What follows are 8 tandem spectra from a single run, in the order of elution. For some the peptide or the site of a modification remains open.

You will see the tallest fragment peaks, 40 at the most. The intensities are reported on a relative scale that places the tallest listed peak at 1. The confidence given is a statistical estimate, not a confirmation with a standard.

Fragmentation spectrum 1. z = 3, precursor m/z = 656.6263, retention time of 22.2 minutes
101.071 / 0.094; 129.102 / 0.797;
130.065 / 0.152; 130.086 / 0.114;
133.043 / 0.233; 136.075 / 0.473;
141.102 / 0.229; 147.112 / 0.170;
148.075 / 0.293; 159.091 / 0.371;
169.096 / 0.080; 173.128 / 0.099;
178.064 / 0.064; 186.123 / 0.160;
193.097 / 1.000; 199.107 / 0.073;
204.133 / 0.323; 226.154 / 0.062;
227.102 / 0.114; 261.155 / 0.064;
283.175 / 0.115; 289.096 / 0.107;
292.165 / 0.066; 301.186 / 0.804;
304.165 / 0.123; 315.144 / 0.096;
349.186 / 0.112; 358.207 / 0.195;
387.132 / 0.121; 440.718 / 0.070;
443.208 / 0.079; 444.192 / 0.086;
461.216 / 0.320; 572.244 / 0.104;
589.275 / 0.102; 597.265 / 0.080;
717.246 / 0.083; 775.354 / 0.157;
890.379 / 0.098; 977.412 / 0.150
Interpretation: [Carbamidomethyl]-YKKPEC[Carbamidomethyl]QSDWQC[Carbamidomethyl]PGK (uncertain); else YKKPE[Carbamidomethyl]C[Carbamidomethyl]QSDWQC[Carbamidomethyl]PGK (outside chance); else YK[Carbamidomethyl]KPEC[Carbamidomethyl]QSDWQC[Carbamidomethyl]PGK (outside chance); else YKK[Carbamidomethyl]PEC[Carbamidomethyl]QSDWQC[Carbamidomethyl]PGK (outside chance)
Annotated peaks (first sequence):
101.071 / 0.094 [immonium Q]; 129.102 / 0.797 [y1-18];
130.065 / 0.152 [?]; 130.086 / 0.114 [y1-17];
133.043 / 0.233 [immonium C(cam)]; 136.075 / 0.473 [immonium Y];
141.102 / 0.229 [?]; 147.112 / 0.170 [y1];
148.075 / 0.293 [?]; 159.091 / 0.371 [immonium W];
169.096 / 0.080 [?]; 173.128 / 0.099 [?];
178.064 / 0.064 [?]; 186.123 / 0.160 [y2-18];
193.097 / 1.000 [a1]; 199.107 / 0.073 [internal PE-28];
204.133 / 0.323 [y2]; 226.154 / 0.062 [internal KP];
227.102 / 0.114 [internal PE]; 261.155 / 0.064 [?];
283.175 / 0.115 [y3-18]; 289.096 / 0.107 [internal C[Carbamidomethyl]Q];
292.165 / 0.066 [?]; 301.186 / 0.804 [y3];
304.165 / 0.123 [?]; 315.144 / 0.096 [internal WQ];
349.186 / 0.112 [b2]; 358.207 / 0.195 [?];
387.132 / 0.121 [internal PEC[Carbamidomethyl]]; 440.718 / 0.070 [?];
443.208 / 0.079 [y4-18]; 444.192 / 0.086 [y4-17];
461.216 / 0.320 [y4]; 572.244 / 0.104 [y5-17];
589.275 / 0.102 [y5]; 597.265 / 0.080 [b9^2+];
717.246 / 0.083 [internal PEC[Carbamidomethyl]QSD]; 775.354 / 0.157 [y6];
890.379 / 0.098 [y7]; 977.412 / 0.150 [y8]

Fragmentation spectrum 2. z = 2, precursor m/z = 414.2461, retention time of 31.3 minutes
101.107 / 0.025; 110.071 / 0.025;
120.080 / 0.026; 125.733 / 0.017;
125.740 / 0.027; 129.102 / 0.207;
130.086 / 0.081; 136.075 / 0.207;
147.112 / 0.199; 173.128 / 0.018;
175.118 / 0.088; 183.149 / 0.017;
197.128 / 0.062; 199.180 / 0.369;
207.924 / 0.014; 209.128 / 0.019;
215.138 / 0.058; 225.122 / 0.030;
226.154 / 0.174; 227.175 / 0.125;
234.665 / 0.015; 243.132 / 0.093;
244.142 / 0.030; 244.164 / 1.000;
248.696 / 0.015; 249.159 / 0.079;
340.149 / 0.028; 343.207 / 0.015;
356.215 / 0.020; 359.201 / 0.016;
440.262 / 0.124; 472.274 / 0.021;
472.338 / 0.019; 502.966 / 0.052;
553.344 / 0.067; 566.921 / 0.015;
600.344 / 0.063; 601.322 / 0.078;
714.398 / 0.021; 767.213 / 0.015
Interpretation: LLELDPK (secure)
Annotated peaks:
101.107 / 0.025 [immonium K]; 110.071 / 0.025 [?];
120.080 / 0.026 [?]; 125.733 / 0.017 [?];
125.740 / 0.027 [?]; 129.102 / 0.207 [y1-18];
130.086 / 0.081 [y1-17]; 136.075 / 0.207 [?];
147.112 / 0.199 [y1]; 173.128 / 0.018 [?];
175.118 / 0.088 [?]; 183.149 / 0.017 [?];
197.128 / 0.062 [?]; 199.180 / 0.369 [a2];
207.924 / 0.014 [?]; 209.128 / 0.019 [?];
215.138 / 0.058 [internal LE-28]; 225.122 / 0.030 [internal LE-18];
226.154 / 0.174 [y2-18]; 227.175 / 0.125 [b2];
234.665 / 0.015 [?]; 243.132 / 0.093 [internal LE];
244.142 / 0.030 [?]; 244.164 / 1.000 [y2];
248.696 / 0.015 [?]; 249.159 / 0.079 [?];
340.149 / 0.028 [?]; 343.207 / 0.015 [?];
356.215 / 0.020 [b3]; 359.201 / 0.016 [?];
440.262 / 0.124 [?]; 472.274 / 0.021 [y4];
472.338 / 0.019 [?]; 502.966 / 0.052 [?];
553.344 / 0.067 [?]; 566.921 / 0.015 [?];
600.344 / 0.063 [?]; 601.322 / 0.078 [y5];
714.398 / 0.021 [y6]; 767.213 / 0.015 [?]

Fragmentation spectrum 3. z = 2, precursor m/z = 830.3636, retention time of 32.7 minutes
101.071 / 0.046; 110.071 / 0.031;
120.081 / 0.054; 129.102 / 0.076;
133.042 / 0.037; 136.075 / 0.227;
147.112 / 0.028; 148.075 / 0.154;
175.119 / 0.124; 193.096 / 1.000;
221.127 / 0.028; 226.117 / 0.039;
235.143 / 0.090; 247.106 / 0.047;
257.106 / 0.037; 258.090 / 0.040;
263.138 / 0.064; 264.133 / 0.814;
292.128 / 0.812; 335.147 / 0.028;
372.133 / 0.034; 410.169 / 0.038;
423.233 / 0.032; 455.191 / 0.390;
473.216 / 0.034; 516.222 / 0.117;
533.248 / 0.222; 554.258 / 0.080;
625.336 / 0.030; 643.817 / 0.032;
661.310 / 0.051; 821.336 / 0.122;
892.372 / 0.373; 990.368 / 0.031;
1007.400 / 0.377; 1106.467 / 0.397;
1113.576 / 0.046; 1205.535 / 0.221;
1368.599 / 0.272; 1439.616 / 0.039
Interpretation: [Carbamidomethyl]-YAYVVDAC[Carbamidomethyl]QPTC[Carbamidomethyl]R (favoured)
Annotated peaks:
101.071 / 0.046 [immonium Q]; 110.071 / 0.031 [?];
120.081 / 0.054 [?]; 129.102 / 0.076 [?];
133.042 / 0.037 [immonium C(cam)]; 136.075 / 0.227 [immonium Y];
147.112 / 0.028 [?]; 148.075 / 0.154 [?];
175.119 / 0.124 [y1]; 193.096 / 1.000 [a1];
221.127 / 0.028 [?]; 226.117 / 0.039 [internal QP];
235.143 / 0.090 [internal YV-28]; 247.106 / 0.047 [?];
257.106 / 0.037 [?]; 258.090 / 0.040 [?];
263.138 / 0.064 [internal YV]; 264.133 / 0.814 [a2];
292.128 / 0.812 [b2]; 335.147 / 0.028 [y2];
372.133 / 0.034 [?]; 410.169 / 0.038 [?];
423.233 / 0.032 [?]; 455.191 / 0.390 [b3];
473.216 / 0.034 [?]; 516.222 / 0.117 [y4-17];
533.248 / 0.222 [y4]; 554.258 / 0.080 [b4];
625.336 / 0.030 [?]; 643.817 / 0.032 [?];
661.310 / 0.051 [y5]; 821.336 / 0.122 [y6];
892.372 / 0.373 [y7]; 990.368 / 0.031 [y8-17];
1007.400 / 0.377 [y8]; 1106.467 / 0.397 [y9];
1113.576 / 0.046 [?]; 1205.535 / 0.221 [y10];
1368.599 / 0.272 [y11]; 1439.616 / 0.039 [?]

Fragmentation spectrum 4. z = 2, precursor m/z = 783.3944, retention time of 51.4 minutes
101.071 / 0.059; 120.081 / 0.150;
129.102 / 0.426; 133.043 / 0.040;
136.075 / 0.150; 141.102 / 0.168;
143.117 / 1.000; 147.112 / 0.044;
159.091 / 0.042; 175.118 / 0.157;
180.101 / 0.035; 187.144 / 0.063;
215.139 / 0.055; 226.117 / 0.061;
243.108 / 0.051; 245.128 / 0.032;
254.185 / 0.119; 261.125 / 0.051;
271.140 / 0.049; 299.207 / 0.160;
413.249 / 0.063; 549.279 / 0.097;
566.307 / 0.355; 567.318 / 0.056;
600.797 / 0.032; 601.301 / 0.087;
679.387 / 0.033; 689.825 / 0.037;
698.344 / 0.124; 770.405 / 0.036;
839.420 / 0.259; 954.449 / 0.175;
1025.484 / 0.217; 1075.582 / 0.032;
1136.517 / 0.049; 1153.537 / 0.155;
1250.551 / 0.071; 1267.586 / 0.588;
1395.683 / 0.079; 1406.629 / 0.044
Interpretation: [Carbamidomethyl]-IKNQADC[Carbamidomethyl]IPFFR (probable)
Annotated peaks:
101.071 / 0.059 [immonium Q]; 120.081 / 0.150 [immonium F];
129.102 / 0.426 [?]; 133.043 / 0.040 [immonium C(cam)];
136.075 / 0.150 [?]; 141.102 / 0.168 [?];
143.117 / 1.000 [a1]; 147.112 / 0.044 [?];
159.091 / 0.042 [?]; 175.118 / 0.157 [y1];
180.101 / 0.035 [?]; 187.144 / 0.063 [?];
215.139 / 0.055 [?]; 226.117 / 0.061 [?];
243.108 / 0.051 [internal NQ]; 245.128 / 0.032 [internal PF];
254.185 / 0.119 [?]; 261.125 / 0.051 [?];
271.140 / 0.049 [?]; 299.207 / 0.160 [b2];
413.249 / 0.063 [b3]; 549.279 / 0.097 [?];
566.307 / 0.355 [y4]; 567.318 / 0.056 [?];
600.797 / 0.032 [?]; 601.301 / 0.087 [?];
679.387 / 0.033 [y5]; 689.825 / 0.037 [y11-17^2+];
698.344 / 0.124 [y11^2+]; 770.405 / 0.036 [?];
839.420 / 0.259 [y6]; 954.449 / 0.175 [y7];
1025.484 / 0.217 [y8]; 1075.582 / 0.032 [?];
1136.517 / 0.049 [y9-17]; 1153.537 / 0.155 [y9];
1250.551 / 0.071 [y10-17]; 1267.586 / 0.588 [y10];
1395.683 / 0.079 [y11]; 1406.629 / 0.044 [?]

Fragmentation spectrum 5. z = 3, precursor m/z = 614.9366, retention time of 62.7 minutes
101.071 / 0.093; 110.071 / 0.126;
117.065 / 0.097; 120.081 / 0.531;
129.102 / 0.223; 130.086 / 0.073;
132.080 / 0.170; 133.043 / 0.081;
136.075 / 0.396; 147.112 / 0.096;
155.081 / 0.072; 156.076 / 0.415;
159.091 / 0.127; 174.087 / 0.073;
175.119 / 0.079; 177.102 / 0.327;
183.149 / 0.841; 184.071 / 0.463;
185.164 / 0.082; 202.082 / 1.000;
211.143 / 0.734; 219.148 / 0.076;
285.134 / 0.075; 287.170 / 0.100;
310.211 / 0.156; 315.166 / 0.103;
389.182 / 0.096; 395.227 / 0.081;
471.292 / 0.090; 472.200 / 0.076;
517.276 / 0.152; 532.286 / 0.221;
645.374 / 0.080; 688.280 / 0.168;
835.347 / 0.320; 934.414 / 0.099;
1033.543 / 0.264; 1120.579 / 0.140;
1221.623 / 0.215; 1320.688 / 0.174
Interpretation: [Carbamidomethyl]-FPGLC[Carbamidomethyl]NYVFSEHC[Carbamidomethyl]R (outside chance)
Annotated peaks:
101.071 / 0.093 [?]; 110.071 / 0.126 [immonium H];
117.065 / 0.097 [?]; 120.081 / 0.531 [immonium F];
129.102 / 0.223 [?]; 130.086 / 0.073 [?];
132.080 / 0.170 [?]; 133.043 / 0.081 [immonium C(cam)];
136.075 / 0.396 [immonium Y]; 147.112 / 0.096 [?];
155.081 / 0.072 [?]; 156.076 / 0.415 [?];
159.091 / 0.127 [?]; 174.087 / 0.073 [?];
175.119 / 0.079 [y1]; 177.102 / 0.327 [a1];
183.149 / 0.841 [?]; 184.071 / 0.463 [?];
185.164 / 0.082 [?]; 202.082 / 1.000 [?];
211.143 / 0.734 [?]; 219.148 / 0.076 [?];
285.134 / 0.075 [?]; 287.170 / 0.100 [?];
310.211 / 0.156 [?]; 315.166 / 0.103 [?];
389.182 / 0.096 [?]; 395.227 / 0.081 [?];
471.292 / 0.090 [?]; 472.200 / 0.076 [?];
517.276 / 0.152 [?]; 532.286 / 0.221 [?];
645.374 / 0.080 [?]; 688.280 / 0.168 [y5];
835.347 / 0.320 [y6]; 934.414 / 0.099 [y7];
1033.543 / 0.264 [?]; 1120.579 / 0.140 [?];
1221.623 / 0.215 [?]; 1320.688 / 0.174 [?]

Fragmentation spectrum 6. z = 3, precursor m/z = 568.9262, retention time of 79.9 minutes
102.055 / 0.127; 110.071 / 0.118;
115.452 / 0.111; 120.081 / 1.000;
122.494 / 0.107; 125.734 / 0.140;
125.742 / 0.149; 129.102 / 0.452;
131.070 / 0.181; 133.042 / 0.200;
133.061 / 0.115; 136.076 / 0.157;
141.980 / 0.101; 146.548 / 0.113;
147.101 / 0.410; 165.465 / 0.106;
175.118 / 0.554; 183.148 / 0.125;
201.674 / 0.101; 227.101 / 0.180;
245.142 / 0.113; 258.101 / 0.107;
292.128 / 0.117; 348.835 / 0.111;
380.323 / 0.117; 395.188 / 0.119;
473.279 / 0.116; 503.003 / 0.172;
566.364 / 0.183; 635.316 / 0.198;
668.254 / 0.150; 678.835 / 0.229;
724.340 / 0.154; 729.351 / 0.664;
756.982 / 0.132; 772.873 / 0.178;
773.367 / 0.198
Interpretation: C[Carbamidomethyl]STSPLLEAC[Carbamidomethyl]EFLR and a sodium ion in place of a proton (+21.982 Da), position not fixed by the fragments (uncertain)
Annotated peaks:
102.055 / 0.127 [immonium E]; 110.071 / 0.118 [?];
115.452 / 0.111 [?]; 120.081 / 1.000 [immonium F];
122.494 / 0.107 [?]; 125.734 / 0.140 [?];
125.742 / 0.149 [?]; 129.102 / 0.452 [?];
131.070 / 0.181 [?]; 133.042 / 0.200 [a1];
133.061 / 0.115 [?]; 136.076 / 0.157 [?];
141.980 / 0.101 [?]; 146.548 / 0.113 [?];
147.101 / 0.410 [?]; 165.465 / 0.106 [?];
175.118 / 0.554 [y1]; 183.148 / 0.125 [?];
201.674 / 0.101 [?]; 227.101 / 0.180 [?];
245.142 / 0.113 [?]; 258.101 / 0.107 [?];
292.128 / 0.117 [?]; 348.835 / 0.111 [?];
380.323 / 0.117 [?]; 395.188 / 0.119 [?];
473.279 / 0.116 [?]; 503.003 / 0.172 [?];
566.364 / 0.183 [?]; 635.316 / 0.198 [y10^2+];
668.254 / 0.150 [?]; 678.835 / 0.229 [y11^2+];
724.340 / 0.154 [y5]; 729.351 / 0.664 [y12^2+];
756.982 / 0.132 [?]; 772.873 / 0.178 [y13^2+];
773.367 / 0.198 [y13^2+ isotope]

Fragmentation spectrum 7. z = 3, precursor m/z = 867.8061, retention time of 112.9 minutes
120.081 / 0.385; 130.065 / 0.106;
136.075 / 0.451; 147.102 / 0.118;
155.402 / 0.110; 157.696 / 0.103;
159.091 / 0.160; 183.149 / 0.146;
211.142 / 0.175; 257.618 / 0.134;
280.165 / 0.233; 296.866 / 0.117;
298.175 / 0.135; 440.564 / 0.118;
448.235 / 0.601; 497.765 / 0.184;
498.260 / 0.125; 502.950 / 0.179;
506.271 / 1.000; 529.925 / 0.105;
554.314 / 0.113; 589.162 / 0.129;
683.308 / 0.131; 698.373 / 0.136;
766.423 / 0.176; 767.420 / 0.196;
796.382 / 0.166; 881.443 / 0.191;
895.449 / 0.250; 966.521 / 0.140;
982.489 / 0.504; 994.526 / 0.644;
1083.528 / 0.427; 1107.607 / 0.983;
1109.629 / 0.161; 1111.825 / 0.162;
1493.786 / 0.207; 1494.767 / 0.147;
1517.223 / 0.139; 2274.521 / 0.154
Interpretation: no peptide assigned

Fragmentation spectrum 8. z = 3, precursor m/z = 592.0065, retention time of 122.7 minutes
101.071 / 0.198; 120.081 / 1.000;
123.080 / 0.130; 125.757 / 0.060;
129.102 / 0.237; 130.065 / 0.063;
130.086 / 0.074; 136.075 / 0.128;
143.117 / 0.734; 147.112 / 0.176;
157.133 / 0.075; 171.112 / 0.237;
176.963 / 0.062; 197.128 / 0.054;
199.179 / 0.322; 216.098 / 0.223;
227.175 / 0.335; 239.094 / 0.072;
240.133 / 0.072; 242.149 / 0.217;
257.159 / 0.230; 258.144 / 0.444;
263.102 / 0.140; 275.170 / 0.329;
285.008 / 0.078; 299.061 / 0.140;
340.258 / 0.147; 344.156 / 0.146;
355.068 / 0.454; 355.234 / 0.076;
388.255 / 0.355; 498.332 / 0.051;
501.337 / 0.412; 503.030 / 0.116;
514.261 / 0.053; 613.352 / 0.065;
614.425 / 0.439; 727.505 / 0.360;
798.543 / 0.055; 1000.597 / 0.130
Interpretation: GLSQQLFDSALLLLQK (secure)
Annotated peaks:
101.071 / 0.198 [immonium Q]; 120.081 / 1.000 [immonium F];
123.080 / 0.130 [?]; 125.757 / 0.060 [?];
129.102 / 0.237 [y1-18]; 130.065 / 0.063 [?];
130.086 / 0.074 [y1-17]; 136.075 / 0.128 [?];
143.117 / 0.734 [a2]; 147.112 / 0.176 [y1];
157.133 / 0.075 [?]; 171.112 / 0.237 [b2];
176.963 / 0.062 [?]; 197.128 / 0.054 [?];
199.179 / 0.322 [internal LL-28]; 216.098 / 0.223 [internal SQ];
227.175 / 0.335 [internal LL]; 239.094 / 0.072 [?];
240.133 / 0.072 [b3-18]; 242.149 / 0.217 [internal QL];
257.159 / 0.230 [y2-18]; 258.144 / 0.444 [b3];
263.102 / 0.140 [internal FD]; 275.170 / 0.329 [y2];
285.008 / 0.078 [?]; 299.061 / 0.140 [?];
340.258 / 0.147 [internal LLL]; 344.156 / 0.146 [internal SQQ];
355.068 / 0.454 [?]; 355.234 / 0.076 [internal LLQ];
388.255 / 0.355 [y3]; 498.332 / 0.051 [?];
501.337 / 0.412 [y4]; 503.030 / 0.116 [?];
514.261 / 0.053 [b5]; 613.352 / 0.065 [?];
614.425 / 0.439 [y5]; 727.505 / 0.360 [y6];
798.543 / 0.055 [y7]; 1000.597 / 0.130 [y9]

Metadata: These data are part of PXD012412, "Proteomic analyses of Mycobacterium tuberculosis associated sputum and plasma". Species in the dataset: Mycobacterium tuberculosis and Homo sapiens. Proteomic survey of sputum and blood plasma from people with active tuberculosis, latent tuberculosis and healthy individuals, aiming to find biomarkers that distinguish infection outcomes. The peptides result from digestion with trypsin. The instrument was Q Exactive, and the fragmentation method was HCD.